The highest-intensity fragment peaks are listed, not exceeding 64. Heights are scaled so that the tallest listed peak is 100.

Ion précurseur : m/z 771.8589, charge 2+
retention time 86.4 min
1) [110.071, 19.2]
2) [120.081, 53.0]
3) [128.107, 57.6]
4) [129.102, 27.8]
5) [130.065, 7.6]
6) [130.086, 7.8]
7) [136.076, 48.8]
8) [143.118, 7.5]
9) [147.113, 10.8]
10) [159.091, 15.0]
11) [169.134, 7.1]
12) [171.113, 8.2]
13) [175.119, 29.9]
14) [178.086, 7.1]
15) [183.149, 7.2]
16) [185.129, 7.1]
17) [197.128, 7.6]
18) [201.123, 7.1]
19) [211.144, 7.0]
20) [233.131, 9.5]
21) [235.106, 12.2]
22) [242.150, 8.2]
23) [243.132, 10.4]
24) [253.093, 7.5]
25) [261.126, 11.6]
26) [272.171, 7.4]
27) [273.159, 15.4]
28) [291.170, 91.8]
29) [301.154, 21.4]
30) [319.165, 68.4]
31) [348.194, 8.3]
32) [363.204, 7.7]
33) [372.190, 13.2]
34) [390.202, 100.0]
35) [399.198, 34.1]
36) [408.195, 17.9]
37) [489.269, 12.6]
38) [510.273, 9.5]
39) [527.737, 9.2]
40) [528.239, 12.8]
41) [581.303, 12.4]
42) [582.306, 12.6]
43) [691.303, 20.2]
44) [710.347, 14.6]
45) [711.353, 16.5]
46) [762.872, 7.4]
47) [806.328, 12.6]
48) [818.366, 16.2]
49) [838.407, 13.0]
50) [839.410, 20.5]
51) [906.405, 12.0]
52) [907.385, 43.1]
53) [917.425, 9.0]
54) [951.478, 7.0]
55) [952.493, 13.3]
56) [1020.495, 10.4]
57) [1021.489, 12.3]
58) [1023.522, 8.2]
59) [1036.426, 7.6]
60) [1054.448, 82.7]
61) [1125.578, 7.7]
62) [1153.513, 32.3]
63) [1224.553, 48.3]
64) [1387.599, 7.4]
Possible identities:
1. (+42.01)-LYAVFTDYEHDK, 75%
Observed mass: 1541.703 Da
Ion assignments: {"390.202": "b3", "291.170": "a2", "1054.448": "y8", "319.165": "b2", "128.107": "a1", "120.081": "F immonium", "136.076": "Y immonium", "1224.553": "y10", "907.385": "y7", "399.198": "y3", "1153.513": "y9", "129.102": "y1-H2O", "301.154": "b2-H2O", "691.303": "y5", "110.071": "H immonium", "372.190": "b3-H2O", "528.239": "y4", "806.328": "y6", "489.269": "b4", "235.106": "int(YA)", "147.113": "y1", "348.194": "int(VFT)", "171.113": "int(AV)", "130.086": "y1-NH3", "1036.426": "y8-H2O", "143.118": "int(AV-CO)", "253.093": "int(HD)", "1387.599": "y11"}

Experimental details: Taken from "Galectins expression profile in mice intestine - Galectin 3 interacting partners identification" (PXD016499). Biological source: Mus musculus. Conditions of this sample: strain: C57BL/6; material: jejunum enterocytes. Proteins were subjected to digestion with trypsin. Fragmentation: HCD.